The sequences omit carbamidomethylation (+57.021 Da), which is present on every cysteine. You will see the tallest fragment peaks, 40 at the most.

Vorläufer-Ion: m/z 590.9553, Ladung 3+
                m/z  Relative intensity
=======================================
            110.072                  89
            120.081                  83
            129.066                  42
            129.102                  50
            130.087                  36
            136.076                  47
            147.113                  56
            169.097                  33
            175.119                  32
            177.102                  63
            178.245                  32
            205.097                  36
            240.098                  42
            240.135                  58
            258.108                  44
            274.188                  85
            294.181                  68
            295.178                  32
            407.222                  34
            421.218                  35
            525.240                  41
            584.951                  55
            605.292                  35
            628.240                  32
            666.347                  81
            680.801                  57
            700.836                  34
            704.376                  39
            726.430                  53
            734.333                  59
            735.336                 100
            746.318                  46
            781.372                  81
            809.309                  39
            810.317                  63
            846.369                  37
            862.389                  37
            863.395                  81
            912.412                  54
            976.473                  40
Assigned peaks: 147.113 [y1]; 294.181 [y2]; 666.347 [y6]; 781.372 [y7]; 912.412 [y8]; 525.240 [y9++]; 700.836 [y12++]; 258.108 [b2]; 129.102 [y1-H2O]; 130.087 [y1-NH3]; 240.098 [b2-H2O]; 704.376 [b6-H2O]; 421.218 [b7-H2O++]; 680.801 [b12-H2O++]; 584.951 [precursor-H2O+++]; 110.072 [imm H]; 120.081 [imm F]
Matches: {"EQLHTIHMN[Deamidated]GSEVFK": "99%"}
Mods: deamidation on N9
Chemical formula: C77H119N21O25S
Monoisotopic mass: 1769.8407 Da
Error: +1.9 ppm
Matched intensity: 46%
Cleavages seen: 8 of 14
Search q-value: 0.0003
Measured neutral mass: 1769.844 Da
Order not fixed by the main ion series: E1-Q2, H4-I6, G10-V13

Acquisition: The sample analysed here came from Moorella thermoacetica ATCC 39073. Sample details: strain: ATCC 39073. The protease used was trypsin. Precursors were fragmented using HCD; instrument: Orbitrap Fusion Lumos.